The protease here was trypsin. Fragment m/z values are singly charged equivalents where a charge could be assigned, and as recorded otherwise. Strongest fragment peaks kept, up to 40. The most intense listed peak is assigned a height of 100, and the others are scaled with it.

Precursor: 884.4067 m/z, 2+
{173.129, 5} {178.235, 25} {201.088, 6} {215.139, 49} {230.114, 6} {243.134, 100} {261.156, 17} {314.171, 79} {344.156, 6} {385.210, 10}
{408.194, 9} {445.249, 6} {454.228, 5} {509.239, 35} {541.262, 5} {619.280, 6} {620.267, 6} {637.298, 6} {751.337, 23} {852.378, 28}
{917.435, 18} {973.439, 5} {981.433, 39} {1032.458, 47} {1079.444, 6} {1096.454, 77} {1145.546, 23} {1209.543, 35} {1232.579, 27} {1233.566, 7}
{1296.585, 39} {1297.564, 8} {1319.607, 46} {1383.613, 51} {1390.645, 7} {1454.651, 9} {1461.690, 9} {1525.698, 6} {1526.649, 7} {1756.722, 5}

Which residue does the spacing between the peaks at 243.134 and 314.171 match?
The spacing of 71.037 matches alanine (A), whose residue mass is 71.037.

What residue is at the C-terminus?
Lysine, symbol K.

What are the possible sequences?
1. LEAASSLDETNQTM[+15.9949]NK 99%

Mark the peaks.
{"int(EA)": 201.09, "a2": 215.14, "int(QT)": 230.11, "b2": 243.13, "y2": 261.16, "b3": 314.17, "int(TNQ)": 344.16, "b4": 385.21, "y3": 408.19, "b5-H2O": 454.23, "y4": 509.24, "b6-H2O": 541.26, "y5-H2O": 619.28, "y5-NH3": 620.27, "y5": 637.30, "y6": 751.34, "y7": 852.38, "y8-CH4SO": 917.44, "y8": 981.43, "y9-CH4SO": 1032.46, "y9-NH3": 1079.44, "y9": 1096.45, "y10-CH4SO": 1145.55, "y10": 1209.54, "y11-CH4SO": 1232.58, "y11": 1296.59, "y12-CH4SO": 1319.61, "y12": 1383.61, "y13-CH4SO": 1390.65, "y13": 1454.65, "y14-CH4SO": 1461.69, "y14": 1525.70}

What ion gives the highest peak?
The identity of the m/z 243.134 peak is b2: the first 2 residues (LE), charge 1+.

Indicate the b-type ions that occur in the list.
b2, b3 and b4.

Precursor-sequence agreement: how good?
The calculated m/z is 884.4069, so the error is -0.2 ppm.

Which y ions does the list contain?
y2, y3, y4, y5, y6, y7, y8, y9, y10, y11, y12, y13 and y14.